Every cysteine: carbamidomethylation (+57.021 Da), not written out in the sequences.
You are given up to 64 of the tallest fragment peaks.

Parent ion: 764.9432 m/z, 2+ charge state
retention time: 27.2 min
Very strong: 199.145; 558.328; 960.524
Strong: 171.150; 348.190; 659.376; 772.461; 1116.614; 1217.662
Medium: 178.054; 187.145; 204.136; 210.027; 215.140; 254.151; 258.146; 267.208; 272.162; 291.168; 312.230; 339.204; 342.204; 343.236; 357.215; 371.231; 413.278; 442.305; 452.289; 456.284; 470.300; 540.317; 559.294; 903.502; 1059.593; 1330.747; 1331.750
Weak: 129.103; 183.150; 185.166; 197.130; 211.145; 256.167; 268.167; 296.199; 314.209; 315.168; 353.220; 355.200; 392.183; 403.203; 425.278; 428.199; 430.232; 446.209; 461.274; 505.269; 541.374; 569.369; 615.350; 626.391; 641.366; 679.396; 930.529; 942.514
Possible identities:
* VVITGVGMITPIGSGK: 99%
Monoisotopic mass: 1527.8695 Da; Error: +1.6 ppm; Intensity explained: 84%; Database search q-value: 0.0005; Protein match: 3-oxoacyl-[acyl-carrier-protein] synthase 2 (fabF, Q1Q2X4); Location: 5-20; Species: Kuenenia stuttgartiensis; Neutral mass: 1527.872 Da; Residues the ladder does not order: G15-K16
Identified fragments:
y2 204.14
y3 291.17
y4 348.19
y5 461.27
y6 558.33
y7 659.38
y8 772.46
y9 903.50
y10 960.52
y11 1059.59
y12 1116.61
y13 1217.66
y14 1330.75
b2 199.15
b3 312.23
b4 413.28
b5 470.30
b6 569.37
b7 626.39
y1-H2O 129.10
y6-H2O 540.32
y7-H2O 641.37
y10-H2O 942.51
b5-H2O 452.29
a2 171.15
a5 442.31
a6 541.37
PI-CO internal 183.15
IT-CO internal 187.15
IT-H2O internal 197.13
PI internal 211.15
IT internal 215.14
ITG-H2O internal 254.15
TGV internal 258.15
PIG internal 268.17
ITG internal 272.16
VIT-H2O internal 296.20
VIT internal 314.21
TGVG internal 315.17
PIGS internal 355.20
VITG internal 371.23
GMIT internal 403.20
ITPI internal 425.28
y14 isotope 1331.75

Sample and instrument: The origin of the sample is Candidatus Kuenenia stuttgartensis. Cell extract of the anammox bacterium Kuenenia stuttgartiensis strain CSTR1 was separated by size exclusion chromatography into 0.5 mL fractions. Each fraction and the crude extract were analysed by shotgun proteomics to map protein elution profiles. Sample details: run type: fraction series; strain: CSTR1; material: cell extract; extract: size exclusion fraction F17 (0.5 mL); fraction: F17. Proteolytic enzyme: trypsin. Instrument: Orbitrap Fusion; fragmentation: HCD.